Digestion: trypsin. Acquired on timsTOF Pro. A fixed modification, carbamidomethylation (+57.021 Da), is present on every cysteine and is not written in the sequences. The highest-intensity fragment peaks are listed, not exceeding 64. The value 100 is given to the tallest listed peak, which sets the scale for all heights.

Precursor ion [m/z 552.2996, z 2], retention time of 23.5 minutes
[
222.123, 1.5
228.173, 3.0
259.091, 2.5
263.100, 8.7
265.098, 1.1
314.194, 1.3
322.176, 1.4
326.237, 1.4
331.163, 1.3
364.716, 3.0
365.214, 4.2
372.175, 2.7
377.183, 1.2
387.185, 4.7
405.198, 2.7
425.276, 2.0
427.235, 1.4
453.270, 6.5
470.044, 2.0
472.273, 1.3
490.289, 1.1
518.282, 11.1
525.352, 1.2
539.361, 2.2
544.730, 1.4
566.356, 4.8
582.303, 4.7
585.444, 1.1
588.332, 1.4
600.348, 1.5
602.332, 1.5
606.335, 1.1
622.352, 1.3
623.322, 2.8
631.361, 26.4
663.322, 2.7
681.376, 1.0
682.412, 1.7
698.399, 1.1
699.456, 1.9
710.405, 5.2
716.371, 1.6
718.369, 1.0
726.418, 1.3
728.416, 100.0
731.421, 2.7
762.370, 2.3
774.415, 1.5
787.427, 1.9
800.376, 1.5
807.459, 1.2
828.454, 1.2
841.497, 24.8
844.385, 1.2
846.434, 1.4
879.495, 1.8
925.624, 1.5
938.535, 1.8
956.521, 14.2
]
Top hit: FDLPLLEEK
Probability correct: 0.99
Modifications: none
Molecular formula: C52H82N10O16
Monoisotopic mass: 1102.5910 Da
Bonds covered: 7 of 8
Neutral mass: 1102.585 Da
Order taken from the database: E8-K9
Peaks accounted for: 405.198 (y3), 518.282 (y4), 631.361 (y5), 728.416 (y6), 364.716 (y6 2+), 841.497 (y7), 956.521 (y8), 263.100 (b2), 828.454 (b7), 387.185 (y3-H2O), 710.405 (y6-H2O), 938.535 (y8-H2O), 259.091 (int. EE), 372.175 (int. LEE), 453.270 (int. PLLE)